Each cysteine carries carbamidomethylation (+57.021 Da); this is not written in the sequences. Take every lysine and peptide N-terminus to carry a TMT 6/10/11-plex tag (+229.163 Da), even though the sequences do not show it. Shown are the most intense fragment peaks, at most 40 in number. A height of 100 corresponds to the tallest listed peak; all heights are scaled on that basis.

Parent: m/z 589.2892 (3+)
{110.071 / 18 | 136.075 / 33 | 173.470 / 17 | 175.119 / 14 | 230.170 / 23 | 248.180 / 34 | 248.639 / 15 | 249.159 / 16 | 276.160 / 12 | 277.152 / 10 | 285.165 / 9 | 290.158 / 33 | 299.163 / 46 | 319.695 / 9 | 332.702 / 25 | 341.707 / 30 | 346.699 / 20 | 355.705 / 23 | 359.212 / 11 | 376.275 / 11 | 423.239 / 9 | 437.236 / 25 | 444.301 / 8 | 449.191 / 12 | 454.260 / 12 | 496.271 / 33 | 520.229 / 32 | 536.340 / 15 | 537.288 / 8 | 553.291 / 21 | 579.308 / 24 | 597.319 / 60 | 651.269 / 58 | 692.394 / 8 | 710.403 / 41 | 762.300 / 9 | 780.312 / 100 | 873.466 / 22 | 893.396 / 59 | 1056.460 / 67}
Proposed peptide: EHTIYIEMACNR
How sure: 99%
Formula: C72[13C]4H121N20[15N]O23S2
Precursor error: -1.8 ppm
Intensity explained: 79%
Backbone bonds with an ion: 10 of 11
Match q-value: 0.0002
Order taken from the database: C10-N11
Peak identities: immonium H at 110.07, immonium Y at 136.08, y1 at 175.12, tag ion at 230.17, b2^2 at 248.64, int IY-28 at 249.16, int IY at 277.15, b3-18^2 at 290.16, b3^2 at 299.16, b4-18^2 at 346.70, b4^2 at 355.71, b1 at 359.21, b5^2 at 437.24, y3 at 449.19, b2 at 496.27, y4 at 520.23, b3-18 at 579.31, b3 at 597.32, y5 at 651.27, b4-18 at 692.39, b4 at 710.40, y6-18 at 762.30, y6 at 780.31, b5 at 873.47, y7 at 893.40, y8 at 1056.46

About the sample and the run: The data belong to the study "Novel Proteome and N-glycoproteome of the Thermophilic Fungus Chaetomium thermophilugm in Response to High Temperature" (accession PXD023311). Organism of origin: Thermochaetoides thermophila. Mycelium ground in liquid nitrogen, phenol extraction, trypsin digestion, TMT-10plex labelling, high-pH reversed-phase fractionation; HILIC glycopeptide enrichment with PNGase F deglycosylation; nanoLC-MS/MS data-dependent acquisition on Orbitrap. Sample conditions: strain: CGMCC 3.17990; material: mycelium; medium: CCM medium; time: 3 days growth; temperature: 30, 50 and 55 °C mixed in one TMT set; fraction: 15. Proteolytic enzyme: trypsin. Note that the data were acquired on Q Exactive Plus with HCD fragmentation.